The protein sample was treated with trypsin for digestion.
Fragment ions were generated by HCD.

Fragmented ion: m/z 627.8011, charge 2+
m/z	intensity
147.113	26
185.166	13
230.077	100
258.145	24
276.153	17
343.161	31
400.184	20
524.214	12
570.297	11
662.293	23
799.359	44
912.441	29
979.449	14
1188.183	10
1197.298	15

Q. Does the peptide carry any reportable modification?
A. Modifications to report: none.

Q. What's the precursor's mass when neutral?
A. (m/z − 1.00728) × 2 = 1253.588 Da.

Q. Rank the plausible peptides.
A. DNIIHEQEEK
ID confidence: confident

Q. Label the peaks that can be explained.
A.
m/z 147.113: y1
m/z 276.153: y2
m/z 662.293: y5
m/z 799.359: y6
m/z 400.184: y6^2+
m/z 912.441: y7
m/z 230.077: b2
m/z 343.161: b3
m/z 979.449: b8
m/z 258.145: y2-H2O